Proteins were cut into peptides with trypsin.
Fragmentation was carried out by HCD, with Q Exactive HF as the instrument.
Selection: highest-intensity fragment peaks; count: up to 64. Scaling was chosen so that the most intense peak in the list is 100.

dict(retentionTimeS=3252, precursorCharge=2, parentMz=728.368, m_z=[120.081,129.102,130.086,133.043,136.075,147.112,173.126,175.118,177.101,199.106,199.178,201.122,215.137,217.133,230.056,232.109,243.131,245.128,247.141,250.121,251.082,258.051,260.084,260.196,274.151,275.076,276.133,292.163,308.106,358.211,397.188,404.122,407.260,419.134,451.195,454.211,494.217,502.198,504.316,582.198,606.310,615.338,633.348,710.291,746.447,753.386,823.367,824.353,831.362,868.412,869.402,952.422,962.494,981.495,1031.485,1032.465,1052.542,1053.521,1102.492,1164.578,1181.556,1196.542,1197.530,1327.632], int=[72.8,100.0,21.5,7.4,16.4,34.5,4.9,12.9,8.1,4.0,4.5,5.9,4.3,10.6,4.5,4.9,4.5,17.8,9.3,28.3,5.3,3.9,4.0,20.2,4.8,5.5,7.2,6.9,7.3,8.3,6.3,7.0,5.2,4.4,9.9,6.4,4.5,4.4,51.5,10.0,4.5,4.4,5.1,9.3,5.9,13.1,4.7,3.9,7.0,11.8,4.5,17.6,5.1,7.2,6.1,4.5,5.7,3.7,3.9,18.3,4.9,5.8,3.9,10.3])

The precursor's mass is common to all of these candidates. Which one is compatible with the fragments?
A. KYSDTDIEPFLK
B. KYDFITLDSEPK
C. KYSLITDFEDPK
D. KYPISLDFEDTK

Selected: A, KYSDTDIEPFLK. Count the b and y ions that match: 14 for A, 4 for B, 4 for C and 4 for D.

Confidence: firm
Annotated peaks:
120.081  immonium F
129.102  y_1-H2O
130.086  y_1-NH3
136.075  immonium Y
147.112  y_1
215.137  int IE-CO
217.133  int PF-CO
243.131  int IE
245.128  int PF
260.196  y_2
274.151  b_2-H2O
292.163  b_2
358.211  int PFL
407.260  y_3
494.217  b_4
504.316  y_4
615.338  y_5-H2O
633.348  y_5
710.291  b_6
746.447  y_6
823.367  b_7
952.422  b_8
1031.485  b_9-H2O
1032.465  b_9-NH3
1164.578  y_10
1196.542  b_10
1327.632  y_11